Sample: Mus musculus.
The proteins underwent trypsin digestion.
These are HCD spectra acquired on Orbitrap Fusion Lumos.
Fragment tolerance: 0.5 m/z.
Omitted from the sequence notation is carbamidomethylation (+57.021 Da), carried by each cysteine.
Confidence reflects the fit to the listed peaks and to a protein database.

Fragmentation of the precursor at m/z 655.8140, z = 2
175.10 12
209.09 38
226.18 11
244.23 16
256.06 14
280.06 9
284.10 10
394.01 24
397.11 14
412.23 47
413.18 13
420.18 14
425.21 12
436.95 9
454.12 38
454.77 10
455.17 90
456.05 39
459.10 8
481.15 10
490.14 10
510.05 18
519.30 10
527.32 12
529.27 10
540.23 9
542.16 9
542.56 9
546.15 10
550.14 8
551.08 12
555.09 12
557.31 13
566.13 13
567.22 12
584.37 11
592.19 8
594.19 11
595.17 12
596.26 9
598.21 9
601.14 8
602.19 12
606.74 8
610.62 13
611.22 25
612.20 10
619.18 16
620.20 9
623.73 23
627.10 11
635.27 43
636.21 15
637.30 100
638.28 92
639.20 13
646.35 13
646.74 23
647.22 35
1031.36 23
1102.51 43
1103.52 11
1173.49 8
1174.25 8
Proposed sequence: HAAGSANSGSAAGPR
Match confidence: 90%
Could also be: n/a
Modified residues: none; Calculated monoisotopic mass: 1309.6123 Da; Mass error: +0.9 ppm; Explained intensity: 16%; Bond coverage: 4 of 14; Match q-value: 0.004; Protein match: Leucine repeat adapter protein 25 (Fam89b, Q9QUI1); Residues: 67-81
Matched peaks: y1+ at 175.10, b2+ at 209.09, b3+ at 280.06, y6-H2O+ at 540.23, b7-NH3+ at 592.19, precursor-H2O++ at 647.22, y12+ at 1031.36, y13+ at 1102.51, y13+ M+1 at 1103.52, y14+ at 1173.49